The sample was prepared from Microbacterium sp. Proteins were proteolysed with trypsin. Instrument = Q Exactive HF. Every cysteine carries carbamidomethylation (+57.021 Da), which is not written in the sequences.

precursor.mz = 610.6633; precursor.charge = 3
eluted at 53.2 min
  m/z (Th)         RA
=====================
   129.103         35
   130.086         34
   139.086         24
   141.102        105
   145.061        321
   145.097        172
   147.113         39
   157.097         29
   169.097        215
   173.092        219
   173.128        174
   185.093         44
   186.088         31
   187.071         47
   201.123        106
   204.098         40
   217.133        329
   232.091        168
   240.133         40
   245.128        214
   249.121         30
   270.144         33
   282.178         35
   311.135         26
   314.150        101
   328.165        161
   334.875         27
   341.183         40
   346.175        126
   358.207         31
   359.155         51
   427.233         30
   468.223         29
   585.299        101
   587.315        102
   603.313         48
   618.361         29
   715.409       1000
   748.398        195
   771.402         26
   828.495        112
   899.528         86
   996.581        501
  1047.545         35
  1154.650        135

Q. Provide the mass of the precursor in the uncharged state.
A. (m/z − 1.00728) × 3 = 1828.968 Da.

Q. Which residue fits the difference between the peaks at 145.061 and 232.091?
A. A gap of 87.030 fits serine (S), residue mass 87.032.

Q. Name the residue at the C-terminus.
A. Lysine, i.e. K.

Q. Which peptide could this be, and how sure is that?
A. {"SGSPFTVSAPALPSRVEK": "99%"}

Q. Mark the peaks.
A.
129.103	y1-H2O
130.086	y1-NH3
141.102	int AP-CO
145.061	b2
147.113	y1
157.097	int SP-CO
169.097	int AP
173.128	int TV-CO
185.093	int SP
201.123	int TV
204.098	a3
217.133	int PF-CO
232.091	b3
240.133	int APA
245.128	int PF
249.121	int FT
282.178	int PAL
311.135	b4-H2O
328.165	int PFT-H2O
346.175	int PFT
358.207	y6++
603.313	int PFTVSA
618.361	y5
715.409	y6
828.495	y7
899.528	y8
996.581	y9
1154.650	y11